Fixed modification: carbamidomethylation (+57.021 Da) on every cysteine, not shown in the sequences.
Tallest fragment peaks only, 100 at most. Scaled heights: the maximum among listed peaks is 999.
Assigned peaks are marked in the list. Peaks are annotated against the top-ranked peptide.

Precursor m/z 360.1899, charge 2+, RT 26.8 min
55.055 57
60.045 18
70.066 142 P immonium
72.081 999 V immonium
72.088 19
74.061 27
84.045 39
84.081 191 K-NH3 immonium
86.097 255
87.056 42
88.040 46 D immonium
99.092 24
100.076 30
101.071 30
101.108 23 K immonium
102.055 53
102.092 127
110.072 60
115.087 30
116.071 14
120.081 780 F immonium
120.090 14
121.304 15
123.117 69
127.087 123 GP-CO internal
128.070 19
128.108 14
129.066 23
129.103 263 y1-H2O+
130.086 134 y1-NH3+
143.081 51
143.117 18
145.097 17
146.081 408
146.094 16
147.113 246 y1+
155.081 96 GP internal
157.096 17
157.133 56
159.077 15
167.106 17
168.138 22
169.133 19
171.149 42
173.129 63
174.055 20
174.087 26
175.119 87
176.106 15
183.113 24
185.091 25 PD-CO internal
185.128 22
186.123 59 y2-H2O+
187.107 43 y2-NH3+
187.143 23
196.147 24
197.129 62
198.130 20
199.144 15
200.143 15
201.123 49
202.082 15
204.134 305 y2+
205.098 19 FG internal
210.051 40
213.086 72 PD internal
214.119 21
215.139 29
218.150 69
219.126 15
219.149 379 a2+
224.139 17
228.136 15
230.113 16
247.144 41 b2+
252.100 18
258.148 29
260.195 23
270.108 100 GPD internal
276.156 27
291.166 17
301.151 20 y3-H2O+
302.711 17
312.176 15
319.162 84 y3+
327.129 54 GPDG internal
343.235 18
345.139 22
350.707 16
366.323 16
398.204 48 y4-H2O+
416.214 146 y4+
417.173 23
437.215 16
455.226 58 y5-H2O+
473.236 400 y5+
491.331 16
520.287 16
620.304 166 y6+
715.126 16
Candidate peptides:
1. VFGPDGK, probability 0.99
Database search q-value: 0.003 | Protein's organism: Caenorhabditis elegans | Neutral mass: 718.365 Da

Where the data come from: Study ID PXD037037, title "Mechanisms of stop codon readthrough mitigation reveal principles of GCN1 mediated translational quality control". The study covers Caenorhabditis elegans and Homo sapiens. Peptides were generated by digestion with trypsin. Instrument = Q Exactive HF; fragmentation = HCD.